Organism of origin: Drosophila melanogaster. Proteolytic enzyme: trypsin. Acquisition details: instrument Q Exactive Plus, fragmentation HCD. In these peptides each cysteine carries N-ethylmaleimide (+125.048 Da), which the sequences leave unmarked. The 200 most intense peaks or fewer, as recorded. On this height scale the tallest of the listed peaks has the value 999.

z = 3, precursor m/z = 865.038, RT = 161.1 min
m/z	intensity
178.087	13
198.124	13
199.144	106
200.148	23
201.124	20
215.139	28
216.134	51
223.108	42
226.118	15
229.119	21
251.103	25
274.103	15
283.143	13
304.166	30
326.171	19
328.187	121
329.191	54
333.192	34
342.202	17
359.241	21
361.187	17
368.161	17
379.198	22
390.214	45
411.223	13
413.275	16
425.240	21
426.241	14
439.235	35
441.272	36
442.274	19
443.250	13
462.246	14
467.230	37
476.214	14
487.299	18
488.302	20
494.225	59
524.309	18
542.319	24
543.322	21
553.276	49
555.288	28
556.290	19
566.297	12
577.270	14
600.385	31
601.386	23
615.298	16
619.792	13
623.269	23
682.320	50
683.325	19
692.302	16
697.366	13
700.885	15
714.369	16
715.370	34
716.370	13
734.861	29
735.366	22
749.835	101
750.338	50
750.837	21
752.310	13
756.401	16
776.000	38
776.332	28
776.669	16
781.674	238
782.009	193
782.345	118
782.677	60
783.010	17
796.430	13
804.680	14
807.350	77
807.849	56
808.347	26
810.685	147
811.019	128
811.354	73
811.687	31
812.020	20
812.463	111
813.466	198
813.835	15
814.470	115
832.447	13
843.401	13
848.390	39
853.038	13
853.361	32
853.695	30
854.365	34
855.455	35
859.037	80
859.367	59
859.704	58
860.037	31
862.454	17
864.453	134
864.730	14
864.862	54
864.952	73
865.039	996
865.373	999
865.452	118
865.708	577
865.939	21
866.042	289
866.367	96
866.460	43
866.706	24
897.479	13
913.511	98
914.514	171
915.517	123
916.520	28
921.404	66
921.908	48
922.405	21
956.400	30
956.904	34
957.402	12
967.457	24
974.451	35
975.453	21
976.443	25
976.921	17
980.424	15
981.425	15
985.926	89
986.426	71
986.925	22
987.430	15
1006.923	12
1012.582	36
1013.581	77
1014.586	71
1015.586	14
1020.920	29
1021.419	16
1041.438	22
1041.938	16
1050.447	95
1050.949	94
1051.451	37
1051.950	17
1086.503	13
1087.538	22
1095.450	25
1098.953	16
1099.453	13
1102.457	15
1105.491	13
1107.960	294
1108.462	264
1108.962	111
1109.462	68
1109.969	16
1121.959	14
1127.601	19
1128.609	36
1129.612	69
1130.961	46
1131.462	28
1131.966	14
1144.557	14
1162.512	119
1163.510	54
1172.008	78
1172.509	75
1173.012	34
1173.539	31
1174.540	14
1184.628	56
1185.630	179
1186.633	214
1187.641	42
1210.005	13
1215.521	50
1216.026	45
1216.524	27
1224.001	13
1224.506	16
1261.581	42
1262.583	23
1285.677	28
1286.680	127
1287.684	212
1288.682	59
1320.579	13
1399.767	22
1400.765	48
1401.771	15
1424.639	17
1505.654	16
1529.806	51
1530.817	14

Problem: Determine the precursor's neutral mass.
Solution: It is 2592.092 Da, since (m/z − 1.00728) × 3 gives that value.

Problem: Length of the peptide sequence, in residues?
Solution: 21 residues in total.

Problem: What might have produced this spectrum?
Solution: YSKDEEIDDMERDLGDEYGWK
Reliability: secure, 99%
Other candidates: none found

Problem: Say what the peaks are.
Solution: a2 223.108, b2 251.103, y2 333.192, b3-18 361.187, b3 379.198, y3 390.214, b4-18 476.214, b4 494.225, y4 553.276, y10(2+) 619.792, b5 623.269, y5 682.320, y5 13C 683.325, y12(2+) 749.835, y12(2+) 13C 750.338, y12(2+) 13C2 750.837, b6 752.310, y19(3+) 781.674, y19(3+) 13C 782.009, y19(3+) 13C2 782.345, y19(3+) 13C3 782.677, y13(2+) 807.350, y13(2+) 13C 807.849, y13(2+) 13C2 808.347, y20(3+) 810.685, y20(3+) 13C 811.019, y20(3+) 13C2 811.354, y20(3+) 13C3 811.687, b13(2+) 813.835, y7 854.365, precursor-18(3+) 859.037, precursor-18(3+) 13C 859.367, precursor-18(3+) 13C2 859.704, precursor-18(3+) 13C3 860.037, precursor(3+) 865.039, precursor(3+) 13C 865.373, precursor(3+) 13C2 865.708, precursor(3+) 13C3 866.042, y15(2+) 921.404, y15(2+) 13C 921.908, y15(2+) 13C2 922.405, b16(2+) 956.400, b16(2+) 13C 956.904, b16(2+) 13C2 957.402, y8 967.457, y16-18(2+) 976.921, b8 980.424, b8 13C 981.425, y16(2+) 985.926, y16(2+) 13C 986.426, y16(2+) 13C2 986.925, y16(2+) 13C3 987.430, b17(2+) 1020.920, b17(2+) 13C 1021.419, y17-18(2+) 1041.438, y17-18(2+) 13C 1041.938, y17(2+) 1050.447, y17(2+) 13C 1050.949, y17(2+) 13C2 1051.451, y17(2+) 13C3 1051.950, b9 1095.450, y18-18(2+) 1098.953, y18-18(2+) 13C 1099.453, b18(2+) 1102.457, y18(2+) 1107.960, y18(2+) 13C 1108.462, y18(2+) 13C2 1108.962, y18(2+) 13C3 1109.462, b19-18(2+) 1121.959, b19(2+) 1130.961, b19(2+) 13C 1131.462, b19(2+) 13C2 1131.966, y19(2+) 1172.008, y19(2+) 13C 1172.509, y19(2+) 13C2 1173.012, y20(2+) 1215.521, y20(2+) 13C 1216.026, y20(2+) 13C2 1216.524, b20(2+) 1224.001, b20(2+) 13C 1224.506
Probable second peptide in the scan: VVELTGDVTPDIQAIR (2+), giving b2 199.144, b3 328.187, y3 359.241, b4 441.272, y4 487.299, b5 542.319, y5 600.385, b7 714.369, y7 812.463, y8 913.511, y9 1012.582, y10 1127.601, y11 1184.628, y12 1285.677